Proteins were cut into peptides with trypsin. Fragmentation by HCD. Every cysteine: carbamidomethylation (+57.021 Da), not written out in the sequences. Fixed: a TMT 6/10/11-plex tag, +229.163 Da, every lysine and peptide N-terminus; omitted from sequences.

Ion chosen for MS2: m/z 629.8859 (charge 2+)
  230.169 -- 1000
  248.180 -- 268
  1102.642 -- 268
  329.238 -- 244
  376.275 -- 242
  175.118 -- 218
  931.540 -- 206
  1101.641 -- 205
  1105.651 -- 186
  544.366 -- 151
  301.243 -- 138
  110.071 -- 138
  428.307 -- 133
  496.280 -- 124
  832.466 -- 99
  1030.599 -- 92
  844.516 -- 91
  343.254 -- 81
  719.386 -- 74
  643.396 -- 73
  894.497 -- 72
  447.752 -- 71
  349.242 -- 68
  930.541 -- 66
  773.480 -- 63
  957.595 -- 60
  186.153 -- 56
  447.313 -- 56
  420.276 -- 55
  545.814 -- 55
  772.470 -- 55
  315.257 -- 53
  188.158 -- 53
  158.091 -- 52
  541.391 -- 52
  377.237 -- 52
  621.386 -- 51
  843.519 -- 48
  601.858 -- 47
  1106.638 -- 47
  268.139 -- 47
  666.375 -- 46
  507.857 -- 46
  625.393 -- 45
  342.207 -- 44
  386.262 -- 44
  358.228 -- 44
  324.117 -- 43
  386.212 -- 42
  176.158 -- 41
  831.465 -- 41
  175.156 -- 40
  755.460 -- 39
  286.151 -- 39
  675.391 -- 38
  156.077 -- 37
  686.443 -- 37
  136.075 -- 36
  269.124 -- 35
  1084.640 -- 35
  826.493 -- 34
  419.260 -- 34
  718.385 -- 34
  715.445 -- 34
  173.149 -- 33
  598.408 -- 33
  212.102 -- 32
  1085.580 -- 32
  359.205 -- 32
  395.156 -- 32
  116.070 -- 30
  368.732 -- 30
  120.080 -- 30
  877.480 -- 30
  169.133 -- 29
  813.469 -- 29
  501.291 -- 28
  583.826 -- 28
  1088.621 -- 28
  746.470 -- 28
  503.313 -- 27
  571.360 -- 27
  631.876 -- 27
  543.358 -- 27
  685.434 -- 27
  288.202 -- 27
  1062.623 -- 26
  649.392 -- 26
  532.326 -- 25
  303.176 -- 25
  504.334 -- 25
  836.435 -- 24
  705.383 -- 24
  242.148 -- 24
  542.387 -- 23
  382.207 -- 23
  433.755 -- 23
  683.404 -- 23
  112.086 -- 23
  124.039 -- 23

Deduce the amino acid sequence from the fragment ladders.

The precursor ion at m/z 629.8859 carries charge 2+, so its neutral mass is 1257.757 Da.

The y series goes from the C-terminus, and its starting value is water plus a proton (19.018):
y1 175.118: +156.100 = R
y2 303.176: +128.058 = Q
y(n) 718.385: +415.209 = unidentified residues
y(n) 831.465: +113.080 = L/I
y(n) 930.541: +99.076 = V
What is left from the last y ion to MH+: 328.22 = V with the terminal +229.16

b series (read from the N-terminus; start 1.007, a proton):
b1 329.238: +328.231 = V with the terminal +229.16
b2 428.307: +99.069 = V
b3 541.391: +113.084 = L/I
b4 598.408: +57.017 = G
b5 685.434: +87.026 = S
b6 772.470: +87.036 = S
b7 843.519: +71.049 = A
Taking water and the last b ion from MH+ leaves 397.23 = unidentified residues

Between the cleavages of b 843.519 and y 303.176, by the precursor mass: 113.08 = L/I

The matched peptide is VVLGSSALQR, calculated mass 1257.761 Da. The masses do not tell L from I, so that choice is not read from the ladders.

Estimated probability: 0.99
Interpreted peaks: 175.118 is y1; 303.176 is y2; 718.385 is y7; 831.465 is y8; 930.541 is y9; 329.238 is b1; 428.307 is b2; 541.391 is b3; 598.408 is b4; 685.434 is b5; 772.470 is b6; 843.519 is b7; 1084.640 is b9; 158.091 is y1-NH3; 286.151 is y2-NH3; 813.469 is y8-H2O; 301.243 is a1; 621.386 is p-NH3^2+; 112.086 is imm(R-NH3); 230.169 is whole tag